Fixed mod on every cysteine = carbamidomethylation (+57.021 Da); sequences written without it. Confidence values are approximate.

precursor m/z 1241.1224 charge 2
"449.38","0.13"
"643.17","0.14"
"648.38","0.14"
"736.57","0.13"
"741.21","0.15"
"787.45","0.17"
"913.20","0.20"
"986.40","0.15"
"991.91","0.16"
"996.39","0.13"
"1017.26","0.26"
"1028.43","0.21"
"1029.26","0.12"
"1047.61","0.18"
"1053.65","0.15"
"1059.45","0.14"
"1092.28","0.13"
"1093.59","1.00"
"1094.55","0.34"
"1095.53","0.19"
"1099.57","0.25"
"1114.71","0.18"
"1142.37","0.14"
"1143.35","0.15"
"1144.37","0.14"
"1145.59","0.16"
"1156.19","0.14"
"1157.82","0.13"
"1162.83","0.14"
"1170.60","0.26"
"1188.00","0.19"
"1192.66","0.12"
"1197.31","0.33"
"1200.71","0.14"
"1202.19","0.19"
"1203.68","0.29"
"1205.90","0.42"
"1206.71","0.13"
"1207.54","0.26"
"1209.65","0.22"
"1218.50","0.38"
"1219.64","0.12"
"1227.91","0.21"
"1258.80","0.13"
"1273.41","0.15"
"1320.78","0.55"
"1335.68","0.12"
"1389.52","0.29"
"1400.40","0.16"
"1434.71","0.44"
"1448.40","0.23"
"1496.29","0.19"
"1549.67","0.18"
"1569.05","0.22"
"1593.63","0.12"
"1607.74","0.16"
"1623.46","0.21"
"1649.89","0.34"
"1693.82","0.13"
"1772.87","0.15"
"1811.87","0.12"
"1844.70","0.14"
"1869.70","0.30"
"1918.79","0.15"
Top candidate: VELSSSTQTDINLPFITADSSGAK (0.90)
Chemical formula: C106H173N27O41 | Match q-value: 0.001 | Species: Ceratopteris richardii | Neutral mass: 2480.230 Da
Annotation: y5 = 449.38 | y8 = 736.57 | y10 = 996.39 | y11 = 1093.59 | y13 = 1320.78 | y16 = 1649.89 | y11 isotope = 1094.55

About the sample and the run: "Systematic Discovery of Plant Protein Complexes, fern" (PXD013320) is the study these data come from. The analysed material came from Ceratopteris richardii. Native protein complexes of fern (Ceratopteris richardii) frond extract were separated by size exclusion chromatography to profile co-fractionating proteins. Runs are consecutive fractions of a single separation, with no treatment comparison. Sample details: run type: fraction series; material: frond extract; extract: native extract, size exclusion chromatography. Protein digestion was performed with trypsin. Instrument: Orbitrap Fusion. Fragment m/z values are accurate only to about 0.5.